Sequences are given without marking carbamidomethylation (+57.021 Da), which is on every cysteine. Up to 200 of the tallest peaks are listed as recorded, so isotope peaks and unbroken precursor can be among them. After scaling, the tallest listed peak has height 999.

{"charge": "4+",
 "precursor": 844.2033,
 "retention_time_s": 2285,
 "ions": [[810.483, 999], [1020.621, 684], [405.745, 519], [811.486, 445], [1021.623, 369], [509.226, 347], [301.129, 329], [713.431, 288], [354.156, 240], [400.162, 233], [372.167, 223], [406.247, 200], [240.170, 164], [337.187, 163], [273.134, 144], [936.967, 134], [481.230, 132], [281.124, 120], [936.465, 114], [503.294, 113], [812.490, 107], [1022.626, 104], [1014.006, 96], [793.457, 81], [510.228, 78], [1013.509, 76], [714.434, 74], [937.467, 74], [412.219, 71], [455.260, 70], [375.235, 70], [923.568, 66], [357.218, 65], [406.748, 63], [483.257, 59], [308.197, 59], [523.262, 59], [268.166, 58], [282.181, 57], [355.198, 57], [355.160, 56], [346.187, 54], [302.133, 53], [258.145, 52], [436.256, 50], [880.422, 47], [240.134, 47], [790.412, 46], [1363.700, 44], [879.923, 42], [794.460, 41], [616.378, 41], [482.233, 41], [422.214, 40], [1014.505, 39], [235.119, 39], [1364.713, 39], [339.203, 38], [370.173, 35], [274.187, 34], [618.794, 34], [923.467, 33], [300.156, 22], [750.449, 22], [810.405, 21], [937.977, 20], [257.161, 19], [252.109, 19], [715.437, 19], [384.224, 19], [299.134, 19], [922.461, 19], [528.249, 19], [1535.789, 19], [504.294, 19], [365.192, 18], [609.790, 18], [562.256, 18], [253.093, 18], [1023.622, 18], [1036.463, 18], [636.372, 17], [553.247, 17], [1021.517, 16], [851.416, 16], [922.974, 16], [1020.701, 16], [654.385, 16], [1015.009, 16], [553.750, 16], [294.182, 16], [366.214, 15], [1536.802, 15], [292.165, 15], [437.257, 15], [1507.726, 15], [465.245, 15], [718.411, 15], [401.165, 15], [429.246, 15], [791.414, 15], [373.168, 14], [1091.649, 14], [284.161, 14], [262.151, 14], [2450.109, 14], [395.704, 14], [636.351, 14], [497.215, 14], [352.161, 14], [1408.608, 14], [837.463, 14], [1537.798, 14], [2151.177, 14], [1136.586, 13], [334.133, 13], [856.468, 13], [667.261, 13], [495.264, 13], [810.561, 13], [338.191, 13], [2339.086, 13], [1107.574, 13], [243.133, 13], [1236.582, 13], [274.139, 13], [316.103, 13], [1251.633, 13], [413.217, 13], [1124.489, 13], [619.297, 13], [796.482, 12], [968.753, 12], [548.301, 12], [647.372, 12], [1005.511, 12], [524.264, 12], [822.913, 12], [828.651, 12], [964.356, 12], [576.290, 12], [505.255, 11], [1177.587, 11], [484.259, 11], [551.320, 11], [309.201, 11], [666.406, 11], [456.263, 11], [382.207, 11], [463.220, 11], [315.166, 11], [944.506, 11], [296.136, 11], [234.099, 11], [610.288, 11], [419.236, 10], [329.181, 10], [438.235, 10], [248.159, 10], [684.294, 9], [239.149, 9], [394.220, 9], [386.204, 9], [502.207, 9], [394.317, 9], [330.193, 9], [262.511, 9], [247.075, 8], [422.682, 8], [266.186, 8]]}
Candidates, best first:
1. HYAHPIAMDSLLTGHGGLPGISGAPLPPIQTVR - confident, 99%
Monoisotopic mass: 3372.7765 Da | Mass error: +2.2 ppm | Explained intensity: 79% | Measured neutral mass: 3372.784 Da
Peak labels: 235.119 = HP internal; 240.134 = GIS-H2O internal; 247.075 = MD internal; 252.109 = GHG internal; 257.161 = y2-NH3; 258.145 = GIS internal; 268.166 = GLP internal; 273.134 = a2; 274.139 = a2 isotope; 274.187 = y2; 282.181 = PIA internal; 296.136 = TGH internal; 301.129 = b2; 302.133 = b2 isotope; 308.197 = PLP internal; 309.201 = PLP internal isotope; 315.166 = GISG internal; 329.181 = QTV internal; 339.203 = PIQ internal; 354.156 = b3-H2O; 355.160 = b3-H2O isotope; 355.198 = PGIS internal; 357.218 = y6(2+); 365.192 = HGGL internal; 372.167 = b3; 373.168 = b3 isotope; 375.235 = y3; 395.704 = b7(2+); 405.745 = y7(2+); 406.247 = y7(2+) isotope; 406.748 = y7(2+) 2nd isotope; 412.219 = PGISG internal; 436.256 = PPIQ internal; 437.257 = PPIQ internal isotope; 481.230 = a4; 482.233 = a4 isotope; 483.257 = PGISGA internal; 484.259 = PGISGA internal isotope; 503.294 = y4; 504.294 = y4 isotope; 509.226 = b4; 510.228 = b4 isotope; 528.249 = PIAMD internal; 553.247 = b10-H2O(2+); 553.750 = b10-H2O(2+) isotope; 562.256 = b10(2+); 609.790 = b11-H2O(2+); 610.288 = b11-H2O(2+) isotope; 616.378 = y5; 618.794 = b11(2+); 619.297 = b11(2+) isotope; 636.372 = PPIQTV internal; 713.431 = y6; 714.434 = y6 isotope; 715.437 = y6 2nd isotope; 793.457 = y7-NH3; 794.460 = y7-NH3 isotope; 810.483 = y7; 811.486 = y7 isotope; 812.490 = y7 2nd isotope; 851.416 = b16(2+); 879.923 = b17(2+); 880.422 = b17(2+) isotope; 923.568 = y8; 936.465 = b18(2+); 936.967 = b18(2+) isotope; 937.467 = b18(2+) 2nd isotope; 937.977 = b18(2+) 3rd isotope; 1013.509 = b20(2+); 1014.006 = b20(2+) isotope; 1014.505 = b20(2+) 2nd isotope; 1015.009 = b20(2+) 3rd isotope; 1020.621 = y9; 1021.623 = y9 isotope; 1022.626 = y9 2nd isotope; 1023.622 = y9 3rd isotope; 1036.463 = b9; 1091.649 = y10; 1177.587 = b24(2+); 1236.582 = b11; 1507.726 = b14

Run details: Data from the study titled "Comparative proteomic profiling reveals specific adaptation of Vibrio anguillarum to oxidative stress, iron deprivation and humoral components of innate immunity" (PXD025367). The sample: organism: Vibrio anguillarum. Proteins were proteolysed with trypsin. MS/MS on Q Exactive, fragmentation by HCD.